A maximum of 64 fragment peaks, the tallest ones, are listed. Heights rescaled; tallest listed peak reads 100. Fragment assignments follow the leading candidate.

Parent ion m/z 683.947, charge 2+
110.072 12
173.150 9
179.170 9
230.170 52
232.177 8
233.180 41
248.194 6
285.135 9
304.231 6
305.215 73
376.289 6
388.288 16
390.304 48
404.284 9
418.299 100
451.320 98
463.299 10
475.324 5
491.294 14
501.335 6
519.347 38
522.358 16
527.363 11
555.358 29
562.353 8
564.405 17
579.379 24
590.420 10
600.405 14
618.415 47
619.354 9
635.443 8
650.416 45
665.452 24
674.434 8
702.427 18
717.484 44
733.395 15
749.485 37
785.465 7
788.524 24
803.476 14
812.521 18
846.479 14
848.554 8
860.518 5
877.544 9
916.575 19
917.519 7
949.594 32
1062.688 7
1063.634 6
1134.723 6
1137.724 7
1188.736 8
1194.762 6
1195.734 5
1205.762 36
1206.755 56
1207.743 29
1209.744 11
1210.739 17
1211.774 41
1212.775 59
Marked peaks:
451.320,y1 +K(+304.21)
579.379,y2 +Q
650.416,y3 +A
749.485,y4 +V
848.554,y5 +V
949.594,y6 +T
418.299,b1 +(+304.21)-L
519.347,b2 +T
618.415,b3 +V
717.484,b4 +V
788.524,b5 +A
916.575,b6 +Q
562.353,y2-NH3
501.335,b2-H2O
600.405,b3-H2O
390.304,a1
590.420,a3
305.215,tag ion
Likeliest peptide: (+304.21)-LTVVAQK(+304.21) - 90%
Measured neutral mass: 1365.879 Da
Order not fixed by the main ion series: none

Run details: Sample origin: Homo sapiens. Sample details: material: cells; health: childhood B cell precursor acute lymphoblastic leukemia; extract: soluble protein after heat treatment; fraction: 56. Digestion: trypsin. Instrument and fragmentation method: Q Exactive HF, HCD.